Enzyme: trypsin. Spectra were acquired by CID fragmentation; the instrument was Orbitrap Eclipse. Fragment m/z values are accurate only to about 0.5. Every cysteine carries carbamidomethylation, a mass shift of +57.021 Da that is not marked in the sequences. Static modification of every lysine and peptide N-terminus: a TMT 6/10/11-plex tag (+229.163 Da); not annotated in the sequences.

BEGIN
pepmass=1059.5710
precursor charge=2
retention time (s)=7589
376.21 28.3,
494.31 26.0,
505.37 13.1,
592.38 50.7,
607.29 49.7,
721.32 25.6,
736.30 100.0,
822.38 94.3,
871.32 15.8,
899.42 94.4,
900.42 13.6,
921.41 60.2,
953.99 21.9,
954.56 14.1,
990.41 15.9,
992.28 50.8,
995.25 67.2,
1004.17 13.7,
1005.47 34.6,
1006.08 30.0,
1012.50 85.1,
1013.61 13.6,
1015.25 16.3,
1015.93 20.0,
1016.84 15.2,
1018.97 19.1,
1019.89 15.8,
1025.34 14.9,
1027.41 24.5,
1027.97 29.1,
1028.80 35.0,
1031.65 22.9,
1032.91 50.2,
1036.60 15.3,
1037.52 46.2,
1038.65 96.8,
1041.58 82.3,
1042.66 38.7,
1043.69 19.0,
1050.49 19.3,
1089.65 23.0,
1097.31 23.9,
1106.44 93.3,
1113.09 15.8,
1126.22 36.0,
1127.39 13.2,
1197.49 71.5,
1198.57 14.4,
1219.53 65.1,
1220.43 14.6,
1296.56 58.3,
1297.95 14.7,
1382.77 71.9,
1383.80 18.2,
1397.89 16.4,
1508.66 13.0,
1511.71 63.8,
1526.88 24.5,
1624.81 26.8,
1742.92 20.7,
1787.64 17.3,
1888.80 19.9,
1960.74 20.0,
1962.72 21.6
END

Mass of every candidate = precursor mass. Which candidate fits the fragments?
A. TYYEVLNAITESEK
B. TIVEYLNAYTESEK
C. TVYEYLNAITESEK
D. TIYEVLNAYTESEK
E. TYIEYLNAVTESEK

TYIEYLNAVTESEK, listed as E.

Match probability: 99%
Fragment assignments: 376.21: y1+, 505.37: y2+, 592.38: y3+, 721.32: y4+, 822.38: y5+, 921.41: y6+, 992.28: y7+, 1106.44: y8+, 1219.53: y9+, 1382.77: y10+, 1511.71: y11+, 1624.81: y12+, 494.31: b2+, 607.29: b3+, 736.30: b4+, 899.42: b5+, 1012.50: b6+, 1197.49: b8+, 1296.56: b9+, 1742.92: b13+, 1508.66: b11-H2O+, 871.32: a5+, 1050.49: precursor-H2O++, 900.42: b5+ M+1, 1013.61: b6+ M+1, 1198.57: b8+ M+1, 1220.43: y9+ M+1, 1383.80: y10+ M+1